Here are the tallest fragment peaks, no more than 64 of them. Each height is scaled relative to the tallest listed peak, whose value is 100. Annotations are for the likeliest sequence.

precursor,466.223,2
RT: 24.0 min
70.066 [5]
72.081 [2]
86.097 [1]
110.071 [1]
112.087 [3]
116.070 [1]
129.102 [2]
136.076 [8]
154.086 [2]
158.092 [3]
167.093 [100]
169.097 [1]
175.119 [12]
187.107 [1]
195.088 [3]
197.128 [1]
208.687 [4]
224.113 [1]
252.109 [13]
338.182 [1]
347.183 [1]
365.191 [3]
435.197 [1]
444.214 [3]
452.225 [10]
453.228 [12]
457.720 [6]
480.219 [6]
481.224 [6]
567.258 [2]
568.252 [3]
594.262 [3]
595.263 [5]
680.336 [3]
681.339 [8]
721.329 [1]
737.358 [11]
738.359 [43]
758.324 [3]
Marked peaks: 175.119 (y1) | 338.182 (y2) | 452.225 (y3) | 567.258 (y4) | 680.336 (y5) | 737.358 (y6) | 252.109 (b2) | 365.191 (b3) | 480.219 (b4) | 594.262 (b5) | 158.092 (y1-NH3) | 435.197 (y3-NH3) | 347.183 (b3-H2O) | 167.093 (a1) | 224.113 (a2) | 86.097 (Imm-L/I) | 110.071 (Imm-H) | 112.087 (Imm-R-NH3) | 136.076 (Imm-Y)
First choice: H[Carbamidomethyl]GLDNYR
Chance of being right: 50%
Competing matches: [Carbamidomethyl]-HGLDNYR (confidence 40%)
The site of the modification is ambiguous.
Species: Gallus gallus
Observed mass: 930.431 Da

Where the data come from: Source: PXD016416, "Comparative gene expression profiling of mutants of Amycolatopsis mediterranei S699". Species: Amycolatopsis mediterranei S699. Experimental condition: material: cells. Enzyme used for proteolysis: trypsin. The mass spectrometer used for acquisition was Q Exactive.